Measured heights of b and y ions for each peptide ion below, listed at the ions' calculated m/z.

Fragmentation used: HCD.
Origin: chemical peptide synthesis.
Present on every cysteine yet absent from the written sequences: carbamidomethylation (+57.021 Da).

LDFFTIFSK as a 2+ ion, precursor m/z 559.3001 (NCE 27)
147.113	202	y(1)
229.118	589	b(2)
234.145	105	y(2)
376.187	189	b(3)
381.213	370	y(3)
494.297	255	y(4)
595.345	436	y(5)
737.387	94	b(6)
742.413	452	y(6)
889.482	999	y(7)
1004.509	679	y(8)

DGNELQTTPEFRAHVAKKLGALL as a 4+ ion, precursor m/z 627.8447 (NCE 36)
132.102	447	y(1)
173.056	325	b(2)
245.186	175	y(2)
287.099	413	b(3)
416.141	381	b(4)
456.816	105	y(9)^2+
475.301	29	y(13)^3+
486.329	37	y(5)
529.225	42	b(5)
550.667	475	y(15)^3+
584.349	137	y(16)^3+
614.424	99	y(6)
618.032	80	y(17)^3+
638.914	38	y(12)^2+
660.718	125	y(18)^3+
698.413	89	y(19)^3+
712.448	206	y(13)^2+
742.519	55	y(7)
755.398	75	b(21)^3+
776.970	77	y(14)^2+
798.448	43	y(22)^3+
825.496	999	y(15)^2+
876.020	209	y(16)^2+
926.544	357	y(17)^2+
990.573	94	y(18)^2+

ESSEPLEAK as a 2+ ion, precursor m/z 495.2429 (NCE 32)
147.113	163	y(1)
217.082	209	b(2)
218.150	190	y(2)
279.168	71	y(5)^2+
347.193	106	y(3)
460.277	63	y(4)
557.329	999	y(5)
773.404	158	y(7)
860.436	51	y(8)

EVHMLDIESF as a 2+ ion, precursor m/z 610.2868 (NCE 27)
166.086	999	y(1)
229.118	32	b(2)
253.118	267	y(2)
366.177	34	b(3)
484.231	17	b(8)^2+
497.218	58	b(4)
725.329	125	b(6)
838.413	140	b(7)
967.455	198	b(8)
991.455	711	y(8)

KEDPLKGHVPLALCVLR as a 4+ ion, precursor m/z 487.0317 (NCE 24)
175.119	54	y(1)
194.139	18	y(3)^2+
274.155	188	y(4)^2+
288.203	138	y(2)
302.500	7	b(8)^3+
330.697	257	y(5)^2+
335.522	13	b(9)^3+
366.215	39	y(6)^2+
367.873	82	b(10)^3+
373.172	199	b(3)
387.271	335	y(3)
405.568	215	b(11)^3+
429.247	284	b(12)^3+
453.246	86	b(8)^2+
466.942	96	b(13)^3+
471.284	414	y(8)^2+
502.780	486	b(9)^2+
520.285	50	b(14)^3+
520.818	19	y(9)^2+
524.985	188	y(14)^3+
547.302	820	y(4)
583.309	19	b(5)
606.342	11	y(16)^3+
607.848	158	b(11)^2+
643.367	999	b(12)^2+
660.386	273	y(5)
699.909	283	b(13)^2+
731.423	209	y(6)
779.924	49	b(14)^2+
829.458	15	b(15)^2+
844.487	26	y(15)^2+
844.507	26	y(7)
941.560	37	y(8)
1004.552	20	b(9)

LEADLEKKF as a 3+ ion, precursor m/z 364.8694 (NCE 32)
166.086	803	y(1)
243.134	462	b(2)
294.181	999	y(2)
314.171	44	b(3)
332.705	440	y(5)^2+
390.219	391	y(6)^2+
422.276	756	y(3)
425.737	358	y(7)^2+
429.198	173	b(4)
490.258	91	y(8)^2+
551.319	574	y(4)
664.403	411	y(5)
779.430	439	y(6)
850.467	55	y(7)

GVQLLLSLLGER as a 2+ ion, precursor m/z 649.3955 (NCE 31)
175.119	93	y(1)
285.156	652	b(3)
361.183	282	y(3)
398.240	259	b(4)
474.267	107	y(4)
511.324	109	b(5)
587.351	159	y(5)
674.383	598	y(6)
787.467	999	y(7)
900.551	423	y(8)
1013.635	414	y(9)

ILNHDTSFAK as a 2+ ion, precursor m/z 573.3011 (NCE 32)
147.113	481	y(1)
218.150	322	y(2)
227.175	376	b(2)
341.218	80	b(3)
365.218	74	y(3)
391.196	7	b(7)^2+
403.196	513	y(7)^2+
452.250	61	y(4)
460.217	999	y(8)^2+
464.730	7	b(8)^2+
478.277	61	b(4)
500.248	6	b(9)^2+
516.759	788	y(9)^2+
553.298	322	y(5)
593.304	145	b(5)
668.325	502	y(6)
694.352	57	b(6)
781.384	128	b(7)
805.384	514	y(7)
919.427	767	y(8)
928.452	119	b(8)
999.489	116	b(9)
1032.511	140	y(9)

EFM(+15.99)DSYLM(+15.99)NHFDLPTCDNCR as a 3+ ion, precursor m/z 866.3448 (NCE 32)
175.119	67	y(1)
277.118	55	b(2)
335.150	61	y(2)
424.154	37	b(3)
449.193	215	y(3)
461.679	192	y(7)^2+
564.219	94	y(4)
717.798	63	y(11)^2+
724.250	159	y(5)
774.820	41	y(12)^2+
825.298	148	y(6)
848.337	88	y(13)^2+
904.879	113	y(14)^2+
922.351	999	y(7)
937.392	30	b(15)^2+
986.411	97	y(15)^2+
1029.927	125	y(16)^2+
1035.435	268	y(8)
1087.440	108	y(17)^2+
1150.462	212	y(9)
1297.530	210	y(10)
1434.589	33	y(11)
1548.632	32	y(12)

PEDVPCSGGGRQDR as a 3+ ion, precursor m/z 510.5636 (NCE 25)
175.119	50	y(1)
227.103	184	b(2)
342.130	172	b(3)
373.189	5	y(7)^2+
416.705	6	y(8)^2+
418.204	2	y(3)
441.198	148	b(4)
496.720	22	y(9)^2+
538.251	5	b(5)
545.246	999	y(10)^2+
594.781	233	y(11)^2+
652.294	852	y(12)^2+
678.286	35	b(13)^2+
698.281	3	b(6)
716.815	443	y(13)^2+

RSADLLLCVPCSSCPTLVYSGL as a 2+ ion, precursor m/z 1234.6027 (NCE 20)
439.219	154	y(4)
538.287	120	y(5)
656.373	101	b(6)
769.457	469	b(7)
849.472	205	y(8)
909.421	70	b(16)^2+
929.487	134	b(8)
965.963	155	b(17)^2+
1009.502	90	y(9)
1015.497	609	b(18)^2+
1028.556	999	b(9)
1096.534	98	y(10)
1097.029	310	b(19)^2+
1140.545	185	b(20)^2+
1169.055	101	b(21)^2+
1440.650	638	y(13)
1539.718	99	y(14)
1619.734	83	b(14)
1930.918	89	b(17)

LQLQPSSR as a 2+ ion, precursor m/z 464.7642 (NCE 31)
175.119	41	y(1)
223.622	19	y(4)^2+
242.150	609	b(2)
262.151	16	y(2)
287.651	1	y(5)^2+
344.193	2	y(6)^2+
349.183	26	y(3)
355.234	87	b(3)
408.222	6	y(7)^2+
446.236	810	y(4)
483.293	8	b(4)
574.294	269	y(5)
687.378	999	y(6)
815.437	58	y(7)

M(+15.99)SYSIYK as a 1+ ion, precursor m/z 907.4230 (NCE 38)
147.113	189	y(1)
235.075	776	b(2)
310.176	999	y(2)
398.138	945	b(3)
423.260	320	y(3)
485.170	443	b(4)
510.292	382	y(4)
673.356	227	y(5)
760.388	146	y(6)